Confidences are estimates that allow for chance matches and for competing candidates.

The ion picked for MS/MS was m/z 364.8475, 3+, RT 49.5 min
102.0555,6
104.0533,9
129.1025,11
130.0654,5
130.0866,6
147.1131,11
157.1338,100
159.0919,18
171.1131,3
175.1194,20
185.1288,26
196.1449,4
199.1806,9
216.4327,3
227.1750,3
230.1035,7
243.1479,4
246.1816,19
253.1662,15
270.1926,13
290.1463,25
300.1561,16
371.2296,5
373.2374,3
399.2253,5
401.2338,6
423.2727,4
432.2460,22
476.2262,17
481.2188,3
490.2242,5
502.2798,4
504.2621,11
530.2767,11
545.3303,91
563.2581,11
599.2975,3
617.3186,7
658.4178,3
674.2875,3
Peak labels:
  175.1194 y1 +R
  290.1463 y2 +D
  476.2262 y3 +W
  563.2581 y4 +S
  490.2242 y7^2 +RME
  270.1926 b2 +LR
  401.2338 b3 +M
  530.2767 b4 +E
  230.1035 y3-NH3^2
  674.2875 y5-H2O
  481.2188 y7-H2O^2
  253.1662 b2-NH3
  599.2975 b5-H2O
  300.1561 b5-H2O^2
  373.2374 a3
  502.2798 a4
  102.0555 immonium E
  104.0533 immonium M
  159.0919 immonium W
ID: LRMESWDR - 99%
PTMs: none
Calculated monoisotopic mass: 1091.5182 Da
Bonds covered: 7 of 7
Source protein: NADH dehydrogenase [ubiquinone] 1 beta subcomplex subunit 9 (Ndufb9, Q9CQJ8)
Location: 128-135
Taxon: Mus musculus
Residues whose order the peaks leave open: none

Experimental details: Taxon: Mus musculus. MTBE/MeOH/NH4Cl extraction; protein pellet lysed in urea, reduced, alkylated, trypsin digested, C18 desalted; nanoLC Q Exactive HF-X, DDA, positive mode. Sample details: genotype: wild type; health: healthy. Protein cleavage by trypsin. The peptide ions were fragmented by HCD; the mass spectrometer was Q Exactive HF-X.